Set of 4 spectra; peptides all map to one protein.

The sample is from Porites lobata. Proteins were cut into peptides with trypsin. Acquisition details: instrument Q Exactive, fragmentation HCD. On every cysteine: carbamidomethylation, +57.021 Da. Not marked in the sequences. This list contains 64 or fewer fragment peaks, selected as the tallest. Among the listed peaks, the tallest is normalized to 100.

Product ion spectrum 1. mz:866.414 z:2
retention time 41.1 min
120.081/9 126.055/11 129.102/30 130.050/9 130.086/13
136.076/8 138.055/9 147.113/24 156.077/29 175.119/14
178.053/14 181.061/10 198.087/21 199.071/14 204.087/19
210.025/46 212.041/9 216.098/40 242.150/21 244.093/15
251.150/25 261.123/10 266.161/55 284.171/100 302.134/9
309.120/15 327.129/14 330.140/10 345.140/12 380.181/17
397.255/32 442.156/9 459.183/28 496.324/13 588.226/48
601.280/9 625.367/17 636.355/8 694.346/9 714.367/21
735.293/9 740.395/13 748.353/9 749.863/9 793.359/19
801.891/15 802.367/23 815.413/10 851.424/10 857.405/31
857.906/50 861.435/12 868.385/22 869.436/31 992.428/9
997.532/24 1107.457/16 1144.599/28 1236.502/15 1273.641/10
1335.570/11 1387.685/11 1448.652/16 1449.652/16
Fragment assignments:
147.113,y1
284.171,y2
397.255,y3
496.324,y4
625.367,y5
740.395,y6
869.436,y7
997.532,y8
1144.599,y9
1273.641,y10
1387.685,y11
694.346,y11(2+)
801.891,y13(2+)
130.050,b1
345.140,b3
459.183,b4
588.226,b5
735.293,b6
992.428,b8
1107.457,b9
1236.502,b10
1335.570,b11
1448.652,b12
793.359,b13(2+)
129.102,y1-H2O
130.086,y1-NH3
266.161,y2-H2O
851.424,y7-H2O
749.863,y12-NH3(2+)
199.071,b2-H2O
327.129,b3-H2O
442.156,b4-NH3
857.405,p-H2O(2+)
857.906,p-NH3(2+)
198.087,SQ-H2O internal
216.098,SQ internal
244.093,NE internal
251.150,LH internal
330.140,SQN internal
120.081,imm F
1449.652,b12 13C
Proposed sequence: [Acetyl]-SSQNEFKEDEVLHK (near certain)

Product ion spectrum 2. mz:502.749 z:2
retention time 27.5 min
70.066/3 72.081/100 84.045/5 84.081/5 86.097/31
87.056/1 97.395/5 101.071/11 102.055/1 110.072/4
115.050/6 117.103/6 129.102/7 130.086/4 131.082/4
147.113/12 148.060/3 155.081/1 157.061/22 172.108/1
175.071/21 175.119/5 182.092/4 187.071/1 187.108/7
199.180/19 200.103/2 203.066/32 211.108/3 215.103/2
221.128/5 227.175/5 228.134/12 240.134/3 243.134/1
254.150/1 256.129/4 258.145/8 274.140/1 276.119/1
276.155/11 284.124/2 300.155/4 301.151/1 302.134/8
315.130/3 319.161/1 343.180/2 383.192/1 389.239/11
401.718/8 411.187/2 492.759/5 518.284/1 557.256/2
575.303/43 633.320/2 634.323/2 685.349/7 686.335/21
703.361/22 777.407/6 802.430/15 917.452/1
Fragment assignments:
147.113,y1
276.155,y2
389.239,y3
518.284,y4
575.303,y5
703.361,y6
802.430,y7
401.718,y7(2+)
917.452,y8
203.066,b2
302.134,b3
129.102,y1-H2O
130.086,y1-NH3
258.145,y2-H2O
685.349,y6-H2O
686.335,y6-NH3
343.180,y6-H2O(2+)
284.124,b3-H2O
175.071,a2
274.140,a3
187.071,GE internal
187.108,DV-CO internal
215.103,DV internal
228.134,VQ internal
243.134,EL internal
300.155,GEL internal
315.130,QGE internal
72.081,imm V
84.045,imm E-H2O
84.081,imm K-NH3
86.097,imm L/I
101.071,imm Q
102.055,imm E
Proposed sequence: SDVQGELEK (near certain)

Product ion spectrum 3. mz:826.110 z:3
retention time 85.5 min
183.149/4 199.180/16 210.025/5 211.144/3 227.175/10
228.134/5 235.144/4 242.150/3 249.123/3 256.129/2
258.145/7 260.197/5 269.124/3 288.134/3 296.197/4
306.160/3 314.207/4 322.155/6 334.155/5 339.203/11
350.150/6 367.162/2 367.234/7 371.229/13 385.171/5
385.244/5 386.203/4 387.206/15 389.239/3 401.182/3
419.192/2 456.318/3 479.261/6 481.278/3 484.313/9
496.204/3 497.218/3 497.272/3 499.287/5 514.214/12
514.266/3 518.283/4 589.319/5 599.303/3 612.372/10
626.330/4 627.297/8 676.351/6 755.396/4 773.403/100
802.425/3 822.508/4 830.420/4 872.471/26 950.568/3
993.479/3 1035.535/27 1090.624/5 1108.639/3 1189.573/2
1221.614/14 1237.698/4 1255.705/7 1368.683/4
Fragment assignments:
260.197,y2
389.239,y3
518.283,y4
589.319,y5
676.351,y6
773.403,y7
387.206,y7(2+)
872.471,y8
1035.535,y9
1221.614,y10
1368.683,y11
227.175,b2
314.207,b3
385.244,b4
484.313,b5
612.372,b6
822.508,b8
950.568,b9
1108.639,b11
1255.705,b12
371.229,y3-H2O
755.396,y7-H2O
296.197,b3-H2O
367.234,b4-H2O
1090.624,b11-H2O
1237.698,b12-H2O
199.180,a2
456.318,a5
183.149,PL-CO internal
211.144,PL internal
228.134,VQ internal
242.150,LQ internal
249.123,TF internal
256.129,PSA internal
258.145,SAV internal
306.160,FW-CO internal
322.155,WY-CO internal
334.155,FW internal
339.203,QPL internal
350.150,WY internal
385.171,PSAE internal
386.203,SAVQ internal
497.218,FWY internal
497.272,PLQGT internal
514.214,PSAEE internal
627.297,PSAEEL internal
Proposed sequence: LISAVQPLQGTFWYVPSAEELK (near certain)

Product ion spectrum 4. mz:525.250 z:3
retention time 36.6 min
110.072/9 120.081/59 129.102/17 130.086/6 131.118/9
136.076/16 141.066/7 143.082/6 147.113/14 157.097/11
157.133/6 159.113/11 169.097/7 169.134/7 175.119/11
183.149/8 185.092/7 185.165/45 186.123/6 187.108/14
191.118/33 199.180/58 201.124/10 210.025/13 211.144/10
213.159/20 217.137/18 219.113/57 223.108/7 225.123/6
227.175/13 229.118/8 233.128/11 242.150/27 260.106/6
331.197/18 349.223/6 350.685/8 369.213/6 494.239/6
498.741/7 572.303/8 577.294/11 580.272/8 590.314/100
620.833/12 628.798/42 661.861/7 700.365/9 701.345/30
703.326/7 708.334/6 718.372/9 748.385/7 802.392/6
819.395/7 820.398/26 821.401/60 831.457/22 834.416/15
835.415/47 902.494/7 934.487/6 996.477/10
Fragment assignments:
147.113,y1
331.197,y3
703.326,y6
802.392,y7
996.477,y9
498.741,y9(2+)
580.272,y10(2+)
628.798,y11(2+)
187.108,b2
129.102,y1-H2O
130.086,y1-NH3
157.097,y3-H2O(2+)
169.097,b2-H2O
159.113,a2
110.072,imm H
136.076,imm Y
Proposed sequence: VSMPYGHVENEPSK (near certain)

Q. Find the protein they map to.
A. Uncharacterized protein (PLOB_00034785, A0ABN8P1V8).